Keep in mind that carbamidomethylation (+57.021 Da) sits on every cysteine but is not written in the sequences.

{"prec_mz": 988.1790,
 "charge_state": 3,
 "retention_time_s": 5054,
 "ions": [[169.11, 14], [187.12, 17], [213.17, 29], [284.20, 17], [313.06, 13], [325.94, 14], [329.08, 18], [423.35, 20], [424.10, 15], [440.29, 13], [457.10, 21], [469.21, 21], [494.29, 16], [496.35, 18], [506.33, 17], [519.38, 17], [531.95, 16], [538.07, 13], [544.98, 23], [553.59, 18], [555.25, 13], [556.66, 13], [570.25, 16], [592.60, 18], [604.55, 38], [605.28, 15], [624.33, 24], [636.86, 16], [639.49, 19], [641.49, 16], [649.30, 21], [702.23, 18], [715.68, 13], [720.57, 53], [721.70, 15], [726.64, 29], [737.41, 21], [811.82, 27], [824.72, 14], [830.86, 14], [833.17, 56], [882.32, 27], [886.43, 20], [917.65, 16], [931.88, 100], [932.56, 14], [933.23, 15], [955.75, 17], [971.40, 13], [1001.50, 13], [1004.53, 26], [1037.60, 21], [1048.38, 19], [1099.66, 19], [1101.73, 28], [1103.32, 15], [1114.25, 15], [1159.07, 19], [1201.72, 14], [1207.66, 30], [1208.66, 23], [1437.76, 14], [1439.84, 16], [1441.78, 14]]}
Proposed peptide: VVNPADLAHALPPLDPAAYDNALAGSPHR
Assignment confidence: 90%
Elemental formula: C132H204N38O40 | Intensity explained: 27% | Measured neutral mass: 2961.515 Da
Peak labels: b3 or y6²⁺ = 313.06, y4 = 496.35, y10²⁺ or y15³⁺ = 519.38, y6 = 624.33, y14²⁺ = 720.57, y7 = 737.41, b18²⁺ = 882.32, b9 = 917.65, y18²⁺ = 931.88, y10 = 1037.60, b11 = 1101.73, y14 = 1439.84

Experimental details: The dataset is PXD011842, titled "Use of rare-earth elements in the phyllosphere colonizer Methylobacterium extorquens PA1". Derived from Methylorubrum extorquens PA1. Conditions of this sample: strain: PA1; material: bacterial cells. Enzyme: trypsin. Precursors were fragmented using HCD; instrument: Orbitrap Fusion. The fragment scans are low resolution (about ±0.5 m/z).